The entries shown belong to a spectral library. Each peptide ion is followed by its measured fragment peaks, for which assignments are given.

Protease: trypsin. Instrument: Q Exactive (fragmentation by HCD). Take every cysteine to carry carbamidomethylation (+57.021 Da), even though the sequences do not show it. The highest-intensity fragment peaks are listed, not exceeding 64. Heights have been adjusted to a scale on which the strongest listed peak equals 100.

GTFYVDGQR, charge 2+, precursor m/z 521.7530
74.061 5 Imm-T
84.045 3 Imm-Q-NH3
84.081 7
86.061 5
86.097 22
101.071 3 Imm-Q
102.055 2
105.066 4
110.072 3
112.087 2 Imm-R-NH3
113.071 7
120.081 100 Imm-F
129.102 10
130.086 2
131.082 9 a2
134.045 2
136.076 24 Imm-Y
141.066 4 b2-H2O
143.118 1
147.113 5
157.133 5
158.060 2
158.092 2 y1-NH3
159.076 7 b2
159.091 4
167.055 2
175.119 11 y1
181.061 2
185.129 1
185.165 1
216.098 2
221.128 3 internal-TF-CO
223.064 2
227.081 2
235.144 3
237.123 6
245.077 2
249.123 2 internal-TF
260.139 3
260.197 2
263.103 2
283.144 19 internal-FY-CO
288.134 18 b3-H2O
294.181 2
299.062 3
301.058 2
305.128 2
306.145 3 b3
311.139 6 internal-FY
322.155 2
360.199 31 y3
362.150 4
370.128 2
418.995 2
458.199 2 y4-NH3
472.276 2
475.226 21 y4
574.294 33 y5
693.368 3
737.357 26 y6
778.482 2
814.430 1
856.429 2
884.425 8 y7
ID confidence: 99%